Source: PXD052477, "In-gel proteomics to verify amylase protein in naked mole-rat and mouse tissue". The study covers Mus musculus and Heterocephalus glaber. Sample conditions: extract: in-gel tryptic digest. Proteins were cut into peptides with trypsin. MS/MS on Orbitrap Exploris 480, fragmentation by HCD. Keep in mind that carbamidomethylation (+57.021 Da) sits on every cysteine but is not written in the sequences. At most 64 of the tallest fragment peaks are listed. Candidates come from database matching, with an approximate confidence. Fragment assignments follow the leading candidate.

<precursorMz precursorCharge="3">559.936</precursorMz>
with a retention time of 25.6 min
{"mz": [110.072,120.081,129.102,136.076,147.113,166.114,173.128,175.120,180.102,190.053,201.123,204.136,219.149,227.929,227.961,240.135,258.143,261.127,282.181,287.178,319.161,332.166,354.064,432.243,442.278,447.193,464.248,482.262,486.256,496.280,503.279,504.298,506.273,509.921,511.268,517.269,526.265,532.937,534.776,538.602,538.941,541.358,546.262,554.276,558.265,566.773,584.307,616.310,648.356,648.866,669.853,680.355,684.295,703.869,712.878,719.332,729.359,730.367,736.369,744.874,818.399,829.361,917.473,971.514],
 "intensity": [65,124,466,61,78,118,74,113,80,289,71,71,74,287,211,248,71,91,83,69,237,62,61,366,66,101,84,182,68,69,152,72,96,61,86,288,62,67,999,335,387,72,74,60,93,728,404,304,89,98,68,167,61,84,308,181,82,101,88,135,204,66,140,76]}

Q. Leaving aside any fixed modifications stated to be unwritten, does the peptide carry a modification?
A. Yes, it has acetylation on the N-terminus, oxidation on M1 and oxidation on M8.

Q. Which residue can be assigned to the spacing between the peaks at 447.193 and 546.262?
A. Between the peaks lies a gap of 99.069, matching valine (V), for which the residue mass is 99.068.

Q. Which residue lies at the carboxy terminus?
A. Arginine, symbol R.

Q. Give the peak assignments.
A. 175.120 y1 +R; 166.114 y2(2+) +R; 287.178 y4(2+) +IE; 566.773 y9(2+); 616.310 y10(2+) +V; 680.355 y11(2+) +K; 744.874 y12(2+) +E; 190.053 b1 +(ac)-M(ox); 447.193 b3 +EK; 546.262 b4 +V; 829.361 b7 +PGE; 534.776 y9-CH4SO(2+); 558.265 y9-NH3(2+); 584.307 y10-CH4SO(2+); 648.356 y11-CH4SO(2+); 712.878 y12-CH4SO(2+); 736.369 y12-NH3(2+); 482.262 b4-CH4SO; 538.602 parent-CH4SO(3+); 538.941 parent-CH4SO(3+)+i

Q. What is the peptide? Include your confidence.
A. (ac)-M(ox)EKVPGEM(ox)EIERR (confidence 99%)

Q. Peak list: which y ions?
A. y1, y2, y4, y9, y10, y11 and y12.